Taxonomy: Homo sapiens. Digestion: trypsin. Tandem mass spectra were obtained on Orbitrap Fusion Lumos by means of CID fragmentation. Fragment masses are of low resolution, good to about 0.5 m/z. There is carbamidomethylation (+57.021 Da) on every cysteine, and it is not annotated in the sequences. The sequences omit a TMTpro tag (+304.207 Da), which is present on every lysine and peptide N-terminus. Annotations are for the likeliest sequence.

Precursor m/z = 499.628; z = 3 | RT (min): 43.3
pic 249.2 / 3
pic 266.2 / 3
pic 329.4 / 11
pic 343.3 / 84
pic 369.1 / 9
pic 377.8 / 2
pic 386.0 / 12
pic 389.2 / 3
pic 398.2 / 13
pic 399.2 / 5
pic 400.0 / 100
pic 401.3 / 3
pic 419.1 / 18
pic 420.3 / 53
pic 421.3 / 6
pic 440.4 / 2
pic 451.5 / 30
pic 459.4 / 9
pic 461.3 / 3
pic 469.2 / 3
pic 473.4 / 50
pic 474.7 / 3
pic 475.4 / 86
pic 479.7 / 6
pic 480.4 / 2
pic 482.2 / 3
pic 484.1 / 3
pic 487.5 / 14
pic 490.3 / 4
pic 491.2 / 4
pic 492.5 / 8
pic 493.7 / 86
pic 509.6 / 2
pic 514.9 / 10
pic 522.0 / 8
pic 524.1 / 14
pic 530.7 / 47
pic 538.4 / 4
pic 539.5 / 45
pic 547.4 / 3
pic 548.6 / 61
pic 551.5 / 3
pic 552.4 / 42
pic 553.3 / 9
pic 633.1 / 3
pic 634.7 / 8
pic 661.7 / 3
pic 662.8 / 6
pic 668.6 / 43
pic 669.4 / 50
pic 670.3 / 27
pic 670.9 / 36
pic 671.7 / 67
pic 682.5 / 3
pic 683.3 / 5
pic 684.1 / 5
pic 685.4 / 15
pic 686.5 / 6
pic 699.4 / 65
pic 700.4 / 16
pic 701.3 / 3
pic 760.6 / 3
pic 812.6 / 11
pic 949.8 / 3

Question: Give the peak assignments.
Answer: y1+ (451.5), y2+ (552.4), y3+ (699.4), y4+ (812.6), y5+ (949.8), y5++ (475.4), y6++ (539.5), b1+ (420.3), b2+ (548.6), b3+ (685.4), b3++ (343.3), b4++ (400.0), b5++ (473.4), b6++ (524.1), y3-NH3+ (682.5), b6-H2O++ (514.9), parent-H2O+++ (493.7), b1+ isotope (421.3), y2+ isotope (553.3), b3+ isotope (686.5), y3+ isotope (700.4)

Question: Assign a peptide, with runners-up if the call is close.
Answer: {"DQHLFTK": "confident"}

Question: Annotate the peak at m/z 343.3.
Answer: The ion b3++ gives the peak at m/z 343.3; it corresponds to the first 3 residues (DQH), charge 2+.

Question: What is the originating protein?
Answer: Mitochondrial inner membrane m-AAA protease component paraplegin (SPG7, Q9UQ90), residues 613 to 619.

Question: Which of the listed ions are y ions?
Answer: y1, y2, y3, y4, y5 and y6.